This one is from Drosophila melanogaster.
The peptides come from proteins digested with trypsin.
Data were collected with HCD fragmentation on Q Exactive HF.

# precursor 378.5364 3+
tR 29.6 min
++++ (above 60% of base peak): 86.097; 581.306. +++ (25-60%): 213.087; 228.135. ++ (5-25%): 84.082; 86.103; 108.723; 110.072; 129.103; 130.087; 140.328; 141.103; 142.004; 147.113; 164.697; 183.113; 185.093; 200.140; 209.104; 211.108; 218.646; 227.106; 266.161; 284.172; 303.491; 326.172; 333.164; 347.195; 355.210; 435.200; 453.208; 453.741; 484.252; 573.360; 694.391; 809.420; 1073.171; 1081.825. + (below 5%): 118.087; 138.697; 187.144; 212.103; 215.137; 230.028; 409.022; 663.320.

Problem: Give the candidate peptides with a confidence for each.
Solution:
#1 INPDIPEAHK (99%)

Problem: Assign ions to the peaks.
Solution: 84.082 -> K-NH3 immonium, 86.097 -> L/I immonium, 110.072 -> H immonium, 129.103 -> y1-H2O, 130.087 -> y1-NH3, 147.113 -> y1, 185.093 -> int. PD-CO, 200.140 -> a2, 209.104 -> int. AH, 211.108 -> b2-NH3, 212.103 -> int. NP, 213.087 -> int. PD, 228.135 -> b2, 266.161 -> y2-H2O, 284.172 -> y2, 326.172 -> int. PDI, 355.210 -> y3, 435.200 -> int. PEAH, 453.741 -> y8^2, 484.252 -> y4, 581.306 -> y5, 694.391 -> y6, 809.420 -> y7

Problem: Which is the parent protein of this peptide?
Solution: Replication protein A 70 kDa DNA-binding subunit (RPA1, Q24492), residues 386 to 395.

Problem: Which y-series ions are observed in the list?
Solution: y1, y2, y3, y4, y5, y6, y7 and y8.

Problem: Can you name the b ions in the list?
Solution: b2.